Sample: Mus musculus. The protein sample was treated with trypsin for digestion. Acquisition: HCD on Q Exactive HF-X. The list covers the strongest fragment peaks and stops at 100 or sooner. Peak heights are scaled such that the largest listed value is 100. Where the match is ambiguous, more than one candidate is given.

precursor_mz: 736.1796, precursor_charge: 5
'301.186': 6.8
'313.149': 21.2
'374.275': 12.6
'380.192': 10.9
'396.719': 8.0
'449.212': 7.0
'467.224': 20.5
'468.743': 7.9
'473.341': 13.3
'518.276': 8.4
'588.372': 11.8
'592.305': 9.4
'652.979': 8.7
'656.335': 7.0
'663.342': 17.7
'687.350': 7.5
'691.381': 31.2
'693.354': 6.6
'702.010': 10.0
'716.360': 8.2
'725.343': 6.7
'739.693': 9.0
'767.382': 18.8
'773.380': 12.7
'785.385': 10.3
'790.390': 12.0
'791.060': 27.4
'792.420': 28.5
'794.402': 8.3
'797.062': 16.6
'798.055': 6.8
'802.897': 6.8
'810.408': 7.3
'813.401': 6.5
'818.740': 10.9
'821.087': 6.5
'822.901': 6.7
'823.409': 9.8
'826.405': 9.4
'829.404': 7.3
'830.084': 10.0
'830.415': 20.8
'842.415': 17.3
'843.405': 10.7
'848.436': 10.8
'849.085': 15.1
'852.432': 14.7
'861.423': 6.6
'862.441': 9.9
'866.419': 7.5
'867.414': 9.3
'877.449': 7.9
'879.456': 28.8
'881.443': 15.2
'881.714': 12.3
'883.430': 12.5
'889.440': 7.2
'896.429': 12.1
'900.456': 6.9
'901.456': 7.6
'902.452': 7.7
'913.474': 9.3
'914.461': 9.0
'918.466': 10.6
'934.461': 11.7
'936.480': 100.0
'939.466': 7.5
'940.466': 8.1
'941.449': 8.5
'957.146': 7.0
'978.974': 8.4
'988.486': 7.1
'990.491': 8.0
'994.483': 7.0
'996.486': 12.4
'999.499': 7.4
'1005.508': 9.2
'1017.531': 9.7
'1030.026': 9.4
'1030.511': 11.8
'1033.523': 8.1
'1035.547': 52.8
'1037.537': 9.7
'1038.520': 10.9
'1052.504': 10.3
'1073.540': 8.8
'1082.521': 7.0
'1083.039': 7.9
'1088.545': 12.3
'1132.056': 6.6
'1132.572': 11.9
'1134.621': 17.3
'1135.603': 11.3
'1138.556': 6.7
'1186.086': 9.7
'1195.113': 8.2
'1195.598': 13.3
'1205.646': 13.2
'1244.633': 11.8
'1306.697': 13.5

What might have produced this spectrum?
GPPQSPVFEGVYNNSRMLHFLTAVVGSTCDVKVK (confidence 99%)

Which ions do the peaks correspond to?
- y(9), 936.48
- y(10), 1035.55
- y(6), 691.38
- y(8), 879.46
- y(7), 792.42
- b(21)^3+, 791.06
- int PQS, 313.15
- b(5), 467.22
- b(7), 663.34
- y(11), 1134.62
- b(24)^3+, 881.44
- y(13), 1306.70
- y(4), 473.34
- y(12), 1205.65
- y(3), 374.28
- b(10), 996.49
- b(29)^3+, 1030.51
- y(5), 588.37
- y(28)^3+, 1038.52
- b(4), 380.19
- y(9)-18, 918.47
- y(8)-17, 862.44
- y(10)-18, 1017.53
- b(21)^2+, 1186.09
- y(25)^3+, 913.47
- y(27)^3+, 1005.51
- b(25)^3+, 914.46
- y(10)^2+, 518.28
- b(18)-17^2+, 978.97
- b(9) isotope, 940.47
- y(7)^2+, 396.72
- y(9)^2+, 468.74
- b(9), 939.47
- b(8), 810.41
- int PQSPVF, 656.34
- b(5)-18, 449.21

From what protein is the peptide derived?
Ataxin-2-like protein (Atxn2l, Q7TQH0), residues 105 to 138.

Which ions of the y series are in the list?
y3, y4, y5, y6, y7, y8, y9, y10, y11, y12, y13, y25, y27 and y28.